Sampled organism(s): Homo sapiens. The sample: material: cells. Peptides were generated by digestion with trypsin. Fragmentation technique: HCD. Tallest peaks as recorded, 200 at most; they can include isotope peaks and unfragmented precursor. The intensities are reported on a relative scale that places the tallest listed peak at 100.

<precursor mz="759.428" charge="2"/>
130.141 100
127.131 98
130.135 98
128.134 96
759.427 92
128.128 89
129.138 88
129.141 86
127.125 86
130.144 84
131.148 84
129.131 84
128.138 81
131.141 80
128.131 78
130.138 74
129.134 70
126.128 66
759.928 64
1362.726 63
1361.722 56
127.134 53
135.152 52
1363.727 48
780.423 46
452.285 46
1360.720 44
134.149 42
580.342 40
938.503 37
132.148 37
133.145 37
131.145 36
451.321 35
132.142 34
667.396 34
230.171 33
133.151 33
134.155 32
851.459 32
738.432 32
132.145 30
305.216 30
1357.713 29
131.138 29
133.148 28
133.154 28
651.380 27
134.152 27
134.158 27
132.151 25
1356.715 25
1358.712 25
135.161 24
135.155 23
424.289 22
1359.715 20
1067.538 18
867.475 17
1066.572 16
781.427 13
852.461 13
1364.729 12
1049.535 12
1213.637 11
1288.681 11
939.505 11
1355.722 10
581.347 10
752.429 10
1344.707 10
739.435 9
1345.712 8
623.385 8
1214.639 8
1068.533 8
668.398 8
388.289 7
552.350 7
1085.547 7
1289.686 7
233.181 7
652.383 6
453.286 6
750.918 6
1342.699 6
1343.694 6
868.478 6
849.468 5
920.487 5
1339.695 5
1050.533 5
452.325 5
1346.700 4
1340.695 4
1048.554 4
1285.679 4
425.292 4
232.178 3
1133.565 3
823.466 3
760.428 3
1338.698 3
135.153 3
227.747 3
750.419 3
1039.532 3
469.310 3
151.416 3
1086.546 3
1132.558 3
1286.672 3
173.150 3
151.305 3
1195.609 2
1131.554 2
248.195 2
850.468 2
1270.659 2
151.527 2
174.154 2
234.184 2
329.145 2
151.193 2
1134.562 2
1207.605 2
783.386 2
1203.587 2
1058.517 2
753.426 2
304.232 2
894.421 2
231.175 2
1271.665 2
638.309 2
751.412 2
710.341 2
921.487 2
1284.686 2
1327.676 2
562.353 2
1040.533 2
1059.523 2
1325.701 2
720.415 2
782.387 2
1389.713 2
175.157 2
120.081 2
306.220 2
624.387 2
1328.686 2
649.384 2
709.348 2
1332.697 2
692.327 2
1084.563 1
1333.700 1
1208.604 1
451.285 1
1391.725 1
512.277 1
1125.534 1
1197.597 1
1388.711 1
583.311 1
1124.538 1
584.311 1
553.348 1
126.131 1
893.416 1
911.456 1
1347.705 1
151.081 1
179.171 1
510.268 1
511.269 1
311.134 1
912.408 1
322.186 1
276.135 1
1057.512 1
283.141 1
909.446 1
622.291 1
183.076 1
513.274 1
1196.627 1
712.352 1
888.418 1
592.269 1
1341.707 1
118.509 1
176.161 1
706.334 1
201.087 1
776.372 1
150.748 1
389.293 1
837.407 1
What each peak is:
120.081  imm F
126.128  tag reporter
126.131  tag reporter
127.125  tag reporter
127.131  tag reporter
127.134  tag reporter
128.128  tag reporter
128.131  tag reporter
128.134  tag reporter
128.138  tag reporter
129.131  tag reporter
129.134  tag reporter
129.138  tag reporter
129.141  tag reporter
130.135  tag reporter
130.138  tag reporter
130.141  tag reporter
130.144  tag reporter
131.138  tag reporter
131.141  tag reporter
131.145  tag reporter
131.148  tag reporter
132.142  tag reporter
132.145  tag reporter
132.148  tag reporter
132.151  tag reporter
133.145  tag reporter
133.148  tag reporter
133.151  tag reporter
133.154  tag reporter
134.149  tag reporter
134.152  tag reporter
134.155  tag reporter
134.158  tag reporter
135.152  tag reporter
135.153  tag reporter
135.155  tag reporter
135.161  tag reporter
183.076  internal AE-H2O
201.087  internal AE
305.216  cleaved tag
306.220  cleaved tag isotope
311.134  internal QAE-H2O
329.145  internal QAE
424.289  a1
425.292  a1 isotope
451.321  y1
452.285  b1
452.325  y1 isotope
453.286  b1 isotope
552.350  a2
553.348  a2 isotope
562.353  y2-H2O
580.342  b2
581.347  b2 isotope
623.385  a3
624.387  a3 isotope
649.384  y3-H2O
651.380  b3
652.383  b3 isotope
667.396  y3
668.398  y3 isotope
738.432  y4
739.435  y4 isotope
750.419  parent-H2O++
750.918  parent-NH3++
752.429  a4
753.426  a4 isotope
759.427  parent++
759.928  parent++ isotope
760.428  parent++ 2nd isotope
780.423  b4
781.427  b4 isotope
823.466  a5
849.468  y5-H2O
850.468  y5-H2O isotope
851.459  b5
852.461  b5 isotope
867.475  y5
868.478  y5 isotope
920.487  b6-H2O
921.487  b6-H2O isotope
1048.554  y7-H2O
1066.572  y7
1067.538  b7
1068.533  b7 isotope
Peptide call: (tmtpro)-FQAEASEK(tmtpro)
Chance of being right: 99%
Molecular formula: C55[13C]14H110N12[15N]4O21
Bond coverage: 6 of 7
Source protein: Melanoma-associated antigen D2 (MAGED2, Q9UNF1)
Residues: 14-21
Organism: Homo sapiens
Stretches of unproven order: S6-E7